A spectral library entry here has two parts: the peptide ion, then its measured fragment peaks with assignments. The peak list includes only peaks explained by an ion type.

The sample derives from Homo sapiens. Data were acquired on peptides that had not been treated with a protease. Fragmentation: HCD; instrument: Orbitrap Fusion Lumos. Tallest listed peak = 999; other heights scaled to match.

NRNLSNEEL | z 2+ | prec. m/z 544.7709
[132.10,279] [y1]
[241.08,78] [internal-EE-H2O]
[243.13,399] [y2-H2O]
[244.09,92] [internal-NE]
[259.09,69] [internal-EE]
[385.19,70] [b3]
[414.70,143] [b7^2]
[470.28,91] [a4]
[498.28,341] [b4]
[567.30,173] [b5-H2O]
[585.31,384] [b5]
[699.35,553] [b6]
[800.40,303] [a7]
[811.37,79] [b7-NH3]
[828.40,999] [b7]
[929.44,159] [a8]
[940.41,89] [b8-NH3]
[957.44,618] [b8]
ID confidence: firm, 99%

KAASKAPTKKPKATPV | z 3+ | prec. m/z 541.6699
[215.14,999] [y2]
[358.21,116] [b4]
[497.30,80] [y5-H2O]
[506.32,132] [b10^2]
[533.83,108] [y10^2]
[534.34,113] [y10^2 M+1]
[535.67,433] [precursor-H2O^3]
[536.00,875] [precursor-NH3^3]
[557.34,98] [b6]
[612.37,198] [y6]
[645.41,89] [b13-H2O^2]
[654.41,78] [b13^2]
[695.93,273] [b14-H2O^2]
[703.43,80] [y14-H2O^2]
[704.94,608] [b14^2]
[712.44,401] [y14^2]
[738.95,132] [y15-H2O^2]
[740.47,84] [y7]
[747.95,629] [y15^2]
[1066.65,177] [y10]
ID confidence: firm, 99%

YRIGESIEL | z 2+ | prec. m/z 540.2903
[132.10,392] [y1]
[136.08,63] [Imm-Y]
[173.13,70] [internal-SI-CO]
[201.12,44] [internal-SI]
[243.13,850] [y2-H2O]
[261.14,85] [y2]
[303.15,69] [b2-NH3]
[320.17,60] [b2]
[330.17,22] [internal-ESI]
[344.67,27] [b6-H2O^2]
[353.68,44] [b6^2]
[433.26,19] [b3]
[490.28,18] [b4]
[591.33,30] [a5]
[619.32,191] [b5]
[678.36,64] [a6]
[688.34,266] [b6-H2O]
[706.35,804] [b6]
[791.44,803] [a7]
[801.43,58] [b7-H2O]
[819.44,999] [b7]
[920.48,224] [a8]
[948.48,959] [b8]
ID confidence: firm, 99%

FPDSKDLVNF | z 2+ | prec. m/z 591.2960
[120.08,999] [Imm-F]
[166.09,237] [y1]
[217.13,204] [a2]
[263.10,284] [y2-NH3]
[280.13,312] [y2]
[509.25,105] [y9-NH3^2]
[517.76,319] [y9^2]
[803.39,141] [b7]
[902.46,308] [b8]
[937.47,196] [y8]
[1017.50,163] [y9-NH3]
[1034.52,133] [y9]
ID confidence: firm, 99%

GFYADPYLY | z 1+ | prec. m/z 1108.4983
[120.08,216] [Imm-F]
[136.08,999] [Imm-Y]
[177.10,102] [a2]
[277.16,204] [y2-H2O]
[295.17,250] [y2]
[350.13,424] [internal-YAD]
[368.16,262] [b3]
[374.21,517] [internal-PYL]
[376.15,302] [internal-DPY]
[439.20,96] [b4]
[447.19,76] [internal-YADP]
[489.23,99] [internal-DPYL]
[536.21,76] [b5-H2O]
[555.28,408] [y4]
[814.34,141] [b7]
[927.43,99] [b8]
ID confidence: firm, 99%

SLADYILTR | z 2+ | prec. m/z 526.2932
[136.08,46] [Imm-Y]
[157.13,16] [internal-LA-CO]
[173.13,787] [a2]
[175.12,32] [y1]
[185.13,12] [internal-LA]
[187.07,11] [internal-AD]
[201.12,294] [b2]
[259.14,11] [y2-NH3]
[272.16,43] [b3]
[276.17,36] [y2]
[350.14,24] [internal-ADY]
[369.18,13] [b4-H2O]
[372.22,16] [y3-NH3]
[387.19,29] [b4]
[389.25,106] [y3]
[463.22,17] [internal-LADY]
[502.34,138] [y4]
[532.24,12] [b5-H2O]
[665.40,286] [y5]
[780.43,360] [y6]
[833.45,20] [y7-H2O]
[851.46,999] [y7]
ID confidence: firm, 99%